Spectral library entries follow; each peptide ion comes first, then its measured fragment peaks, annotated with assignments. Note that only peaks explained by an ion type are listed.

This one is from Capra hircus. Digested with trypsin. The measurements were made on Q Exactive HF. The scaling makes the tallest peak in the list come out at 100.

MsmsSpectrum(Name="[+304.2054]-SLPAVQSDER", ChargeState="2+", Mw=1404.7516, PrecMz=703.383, peakList={304.162: (100, "y2+"), 901.439: (84, "y8+"), 392.240: (56, "b1+"), 175.119: (53, "y1+"), 505.325: (26, "b2+"), 1014.521: (17, "y9+"), 673.414: (14, "b4+"), 169.098: (14, "int(PA)"), 477.331: (11, "a2+"), 884.411: (11, "y8-NH3+"), 487.314: (10, "b2-H2O+"), 396.222: (10, "int(PAVQ)"), 804.395: (9, "y7+"), 772.489: (9, "b5+"), 305.211: (9, "intact tag"), 287.137: (8, "y2-NH3+"), 883.420: (7, "y8-H2O+"), 141.104: (7, "int(PA-CO)"), 733.354: (7, "y6+"), 268.167: (7, "int(PAV)"), 158.094: (6, "y1-NH3+"), 364.247: (6, "a1+")})
ID confidence: very strong

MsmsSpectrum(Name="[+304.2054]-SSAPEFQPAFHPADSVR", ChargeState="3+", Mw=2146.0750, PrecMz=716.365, peakList={110.071: (100, "Imm-H"), 644.336: (93, "y6+"), 550.309: (87, "b3+"), 776.403: (71, "b5+"), 361.220: (50, "y3+"), 1096.553: (43, "y10+"), 227.102: (33, "int(PE)"), 101.071: (33, "Imm-Q"), 175.119: (28, "y1+"), 479.273: (28, "b2+"), 781.396: (25, "y7+"), 169.098: (22, "int(AP)"), 532.297: (19, "b3-H2O+"), 522.313: (19, "a3+"), 461.258: (18, "b2-H2O+"), 923.476: (17, "b6+"), 928.458: (17, "y8+"), 1051.521: (16, "b7+"), 392.241: (16, "b1+"), 305.210: (14, "intact tag"), 391.200: (13, "y7++"), 284.123: (12, "int(PAD)"), 748.411: (12, "a5+"), 627.305: (12, "y6-NH3+"), 199.108: (11, "int(PE-CO)"), 453.223: (10, "int(PAFH)")})
ID confidence: very strong

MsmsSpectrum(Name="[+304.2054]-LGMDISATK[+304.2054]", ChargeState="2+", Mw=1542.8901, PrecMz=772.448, peakList={721.381: (100, "b4+"), 418.293: (84, "b1+"), 475.313: (40, "b2+"), 451.314: (40, "y1+"), 305.209: (32, "intact tag"), 710.431: (26, "y4+"), 552.363: (25, "y2+"), 834.465: (22, "b5+"), 390.299: (20, "a1+"), 606.358: (20, "b3+"), 921.502: (17, "b6+"), 623.395: (16, "y3+"), 578.360: (16, "a3+"), 1126.603: (16, "y8+"), 823.522: (14, "y5+"), 903.487: (14, "b6-H2O+"), 992.532: (11, "b7+"), 304.097: (10, "int(GMD)"), 1093.584: (9, "b8+"), 806.473: (8, "a5+")})
ID confidence: very strong

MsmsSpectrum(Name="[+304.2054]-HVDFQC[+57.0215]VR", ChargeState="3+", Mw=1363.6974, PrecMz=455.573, peakList={110.071: (100, "Imm-H"), 175.119: (26, "y1+"), 133.043: (23, "Imm-C(cam)"), 221.638: (19, "b1++"), 709.345: (14, "y5+"), 824.375: (13, "y6+"), 442.270: (9, "b1+"), 328.686: (8, "b3++"), 101.071: (7, "Imm-Q"), 414.271: (5, "a1+"), 158.093: (5, "y1-NH3+")})
ID confidence: strong